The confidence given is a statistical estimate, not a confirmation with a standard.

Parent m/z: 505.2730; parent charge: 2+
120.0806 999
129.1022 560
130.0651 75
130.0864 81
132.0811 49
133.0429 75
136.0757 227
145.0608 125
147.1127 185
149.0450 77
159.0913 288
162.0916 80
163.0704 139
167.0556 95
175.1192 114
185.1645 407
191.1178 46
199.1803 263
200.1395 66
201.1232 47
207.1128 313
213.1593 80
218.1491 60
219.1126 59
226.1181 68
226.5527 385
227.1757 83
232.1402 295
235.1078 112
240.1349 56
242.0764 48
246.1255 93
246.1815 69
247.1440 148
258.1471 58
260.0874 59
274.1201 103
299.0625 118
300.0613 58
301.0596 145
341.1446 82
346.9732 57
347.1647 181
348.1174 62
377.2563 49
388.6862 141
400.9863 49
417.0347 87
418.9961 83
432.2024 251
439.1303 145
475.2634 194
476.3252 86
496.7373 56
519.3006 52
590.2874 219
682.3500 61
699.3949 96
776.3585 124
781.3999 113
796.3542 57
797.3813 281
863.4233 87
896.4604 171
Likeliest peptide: IVDYC(cam)IVK
Certainty: 90%
Modifications: carbamidomethylation on C5 | Molecular formula: C46H76N10O13S | Precursor error: +0.0 ppm | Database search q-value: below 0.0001 | Protein: Amidohydrolase, imidazolonepropionase (Ferpe_0662, H9UB97) | Species: Fervidobacterium pennivorans | Observed mass: 1008.531 Da | Residues whose order the peaks leave open: C5-I6
Assigned peaks:
120.0806 999 ?
129.1022 560 y1-H2O
130.0651 75 ?
130.0864 81 y1-NH3
132.0811 49 ?
133.0429 75 imm(C(cam))
136.0757 227 imm(Y)
145.0608 125 ?
147.1127 185 y1
149.0450 77 ?
159.0913 288 ?
162.0916 80 ?
163.0704 139 ?
167.0556 95 ?
175.1192 114 ?
185.1645 407 a2
191.1178 46 ?
199.1803 263 ?
200.1395 66 ?
201.1232 47 ?
207.1128 313 ?
213.1593 80 b2
218.1491 60 ?
219.1126 59 ?
226.1181 68 ?
226.5527 385 ?
227.1757 83 ?
232.1402 295 ?
235.1078 112 ?
240.1349 56 ?
242.0764 48 ?
246.1255 93 ?
246.1815 69 y2
247.1440 148 ?
258.1471 58 ?
260.0874 59 ?
274.1201 103 ?
299.0625 118 ?
300.0613 58 ?
301.0596 145 ?
341.1446 82 ?
346.9732 57 ?
347.1647 181 ?
348.1174 62 ?
377.2563 49 ?
388.6862 141 ?
400.9863 49 ?
417.0347 87 ?
418.9961 83 ?
432.2024 251 ?
439.1303 145 ?
475.2634 194 ?
476.3252 86 ?
496.7373 56 ?
519.3006 52 y4
590.2874 219 ?
682.3500 61 y5
699.3949 96 ?
776.3585 124 ?
781.3999 113 ?
796.3542 57 ?
797.3813 281 y6
863.4233 87 b7
896.4604 171 y7

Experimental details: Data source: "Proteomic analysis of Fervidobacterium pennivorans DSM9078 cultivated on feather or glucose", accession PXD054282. The specimen is from Fervidobacterium pennivorans DSM 9078. The protease here was trypsin. Spectrometer: Orbitrap Exploris 480.